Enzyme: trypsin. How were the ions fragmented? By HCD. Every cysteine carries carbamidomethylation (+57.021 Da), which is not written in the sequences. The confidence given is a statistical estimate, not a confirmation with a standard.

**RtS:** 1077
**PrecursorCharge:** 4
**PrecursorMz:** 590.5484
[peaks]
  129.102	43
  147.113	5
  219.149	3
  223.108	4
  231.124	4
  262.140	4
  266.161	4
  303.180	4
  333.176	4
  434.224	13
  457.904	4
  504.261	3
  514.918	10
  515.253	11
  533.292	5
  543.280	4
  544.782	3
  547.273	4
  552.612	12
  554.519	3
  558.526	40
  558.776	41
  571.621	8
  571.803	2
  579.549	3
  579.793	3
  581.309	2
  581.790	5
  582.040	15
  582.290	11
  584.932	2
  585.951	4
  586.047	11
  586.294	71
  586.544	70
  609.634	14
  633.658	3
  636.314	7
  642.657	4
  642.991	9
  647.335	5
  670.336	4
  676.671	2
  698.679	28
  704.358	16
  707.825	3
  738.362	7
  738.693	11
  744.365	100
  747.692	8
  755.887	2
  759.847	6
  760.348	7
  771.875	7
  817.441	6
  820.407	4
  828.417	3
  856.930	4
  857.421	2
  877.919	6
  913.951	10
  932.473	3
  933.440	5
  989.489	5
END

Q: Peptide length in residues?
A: The peptide is 22 residues long.

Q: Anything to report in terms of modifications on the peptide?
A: No reportable modification.

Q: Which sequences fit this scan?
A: KHGGPKDEERHVGDLGNVTADK (confidence 0.99)

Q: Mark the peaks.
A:
y1-H2O 129.102
y1 147.113
y2 262.140
b2 266.161
b6(2+) 303.180
y3 333.176
y4 434.224
y14(3+) 504.261
b14(3+) 514.918
b14(3+) 13C 515.253
y5 533.292
y11(2+) 544.782
y15(3+) 547.273
b15(3+) 552.612
y21(4+) 558.526
b10-H2O(2+) 558.776
b16(3+) 571.621
p-H2O(4+) 586.047
p-NH3(4+) 586.294
p-NH3(4+) 13C 586.544
b17(3+) 609.634
b11(2+) 636.314
b18(3+) 642.657
b18(3+) 13C 642.991
y6 647.335
y20(3+) 698.679
y7 704.358
b21(3+) 738.362
b21(3+) 13C 738.693
y21(3+) 744.365
y14(2+) 755.887
b14(2+) 771.875
y8 817.441
y15(2+) 820.407
b15(2+) 828.417
b16(2+) 856.930
y16(2+) 877.919
b17(2+) 913.951
y9 932.473
y10 989.489